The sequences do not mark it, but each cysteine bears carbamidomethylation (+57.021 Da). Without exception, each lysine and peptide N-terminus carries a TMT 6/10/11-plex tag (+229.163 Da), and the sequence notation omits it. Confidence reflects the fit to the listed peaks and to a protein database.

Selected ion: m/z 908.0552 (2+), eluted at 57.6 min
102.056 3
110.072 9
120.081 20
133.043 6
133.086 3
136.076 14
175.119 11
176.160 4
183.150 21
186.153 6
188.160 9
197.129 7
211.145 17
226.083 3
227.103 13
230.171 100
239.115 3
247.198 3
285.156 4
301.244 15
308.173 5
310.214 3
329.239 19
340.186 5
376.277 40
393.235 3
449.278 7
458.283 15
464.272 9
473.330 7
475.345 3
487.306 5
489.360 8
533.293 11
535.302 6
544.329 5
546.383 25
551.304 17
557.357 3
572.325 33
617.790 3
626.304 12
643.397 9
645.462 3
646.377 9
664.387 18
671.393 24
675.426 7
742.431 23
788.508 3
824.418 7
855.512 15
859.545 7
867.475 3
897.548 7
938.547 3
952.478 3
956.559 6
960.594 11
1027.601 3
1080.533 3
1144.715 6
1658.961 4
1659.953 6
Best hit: VENVAITALEGLK
Assignment confidence: near certain, 99%
Mass error: +2.2 ppm; Explained intensity: 56%; Organism: Mus musculus; Neutral mass: 1814.096 Da
Peaks accounted for: 102.056 E immonium | 230.171 intact tag | 285.156 internal-NVA | 301.244 a1 | 329.239 b1 | 376.277 y1 | 458.283 b2 | 489.360 y2 | 544.329 a3 | 546.383 y3 | 572.325 b3 | 643.397 a4 | 671.393 b4 | 675.426 y4 | 742.431 b5 | 788.508 y5 | 855.512 b6 | 859.545 y6 | 938.547 b7-H2O | 956.559 b7 | 960.594 y7 | 1027.601 b8 | 1144.715 y9

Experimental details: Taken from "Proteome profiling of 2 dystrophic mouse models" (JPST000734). Sampled organism(s): Mus musculus. Sample details: strain: C57BL/6 background; material: tibialis anterior muscle; health: mixed: healthy and Duchenne muscular dystrophy models; multiplexed genotypes: wild type, mdx, mdx52 (3 mice each); fraction: IEF fraction 48. Proteins were subjected to digestion with trypsin. Peptides were fragmented with HCD and the spectra were recorded on Q Exactive.